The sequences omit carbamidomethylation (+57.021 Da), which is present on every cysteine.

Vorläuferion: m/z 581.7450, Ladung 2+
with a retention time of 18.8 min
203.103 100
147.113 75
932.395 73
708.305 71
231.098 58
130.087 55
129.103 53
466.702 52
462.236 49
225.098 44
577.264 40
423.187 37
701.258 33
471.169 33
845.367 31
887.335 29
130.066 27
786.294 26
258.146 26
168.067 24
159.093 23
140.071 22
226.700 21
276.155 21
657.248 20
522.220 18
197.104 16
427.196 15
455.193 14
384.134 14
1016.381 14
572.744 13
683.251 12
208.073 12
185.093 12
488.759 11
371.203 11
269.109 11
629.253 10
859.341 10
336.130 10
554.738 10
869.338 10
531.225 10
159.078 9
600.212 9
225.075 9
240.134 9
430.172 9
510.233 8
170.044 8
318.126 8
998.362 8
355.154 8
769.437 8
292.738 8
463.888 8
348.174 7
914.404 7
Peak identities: 147.113 -> y1 +K, 276.155 -> y2 +E, 462.236 -> y3 +W, 577.264 -> y4 +D, 708.305 -> y5 +M, 845.367 -> y6 +H, 423.187 -> y6²⁺, 932.395 -> y7 +S, 466.702 -> y7²⁺, 531.225 -> y8²⁺ +E, 231.098 -> b2 +TE, 455.193 -> b4 +SH, 701.258 -> b6 +MD, 887.335 -> b7 +W, 1016.381 -> b8 +E, 129.103 -> y1-H2O, 130.087 -> y1-NH3, 258.146 -> y2-H2O, 522.220 -> y8-H2O²⁺, 683.251 -> b6-H2O, 998.362 -> b8-H2O, 203.103 -> a2, 427.196 -> a4, 859.341 -> a7, 572.744 -> p-H2O²⁺, 197.104 -> SH-CO internal, 225.098 -> SH internal, 269.109 -> HM internal, 384.134 -> HMD internal, 471.169 -> SHMD internal, 159.093 -> W immonium
Plausible peptides:
- TESHMDWEK [99%]
Mods: none | Elemental formula: C49H71N13O18S | Monoisotopic mass: 1161.4761 Da | Precursor error: -0.5 ppm | Share of listed intensity explained: 75% | Bond coverage: 8 of 8 | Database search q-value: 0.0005 | Protein: Nucleolar transcription factor 1 (UBTF, P17480) | Residues: 49-57 | Organism: Homo sapiens | Neutral mass: 1161.475 Da | Order not fixed by the main ion series: none

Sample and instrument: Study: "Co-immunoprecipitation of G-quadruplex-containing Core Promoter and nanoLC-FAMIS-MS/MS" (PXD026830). Sample origin: Homo sapiens. Sample conditions: strain: HEK293T; material: nuclear extract; extract: pull-down with biotinylated G4-containing core promoter DNA; treatment: vehicle (DMSO). Cleaved with trypsin. MS instrument: Orbitrap Exploris 480 | fragmentation: HCD.